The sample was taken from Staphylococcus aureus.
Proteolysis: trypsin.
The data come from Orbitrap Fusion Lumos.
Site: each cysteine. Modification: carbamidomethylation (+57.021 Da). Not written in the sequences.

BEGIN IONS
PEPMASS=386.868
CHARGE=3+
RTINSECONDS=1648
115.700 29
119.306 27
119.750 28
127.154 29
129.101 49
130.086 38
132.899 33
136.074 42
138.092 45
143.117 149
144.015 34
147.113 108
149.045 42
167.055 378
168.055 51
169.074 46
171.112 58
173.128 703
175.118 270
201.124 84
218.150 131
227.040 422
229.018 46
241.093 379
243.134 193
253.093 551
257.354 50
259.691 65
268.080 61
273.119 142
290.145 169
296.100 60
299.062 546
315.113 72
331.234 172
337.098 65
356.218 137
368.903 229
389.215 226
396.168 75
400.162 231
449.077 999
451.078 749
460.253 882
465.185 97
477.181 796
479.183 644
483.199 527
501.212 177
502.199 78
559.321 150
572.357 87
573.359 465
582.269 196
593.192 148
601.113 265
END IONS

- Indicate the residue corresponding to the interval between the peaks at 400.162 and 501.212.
  The spacing comes out at 101.050. That corresponds to threonine (T), residue mass 101.048.

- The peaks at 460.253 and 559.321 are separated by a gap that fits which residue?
  A difference of 99.068 is observed; it matches valine (V), residue mass 99.068.

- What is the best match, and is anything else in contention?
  {"DHFTVVAVDR": "confident, 99%"}

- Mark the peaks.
  y1 (175.118); b2 (253.093); y2-NH3 (273.119); y2 (290.145); y3 (389.215); b3 (400.162); y4 (460.253); b4-H2O (483.199); b4 (501.212); y5 (559.321); b5-H2O (582.269)

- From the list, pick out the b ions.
  b2, b3 and b4.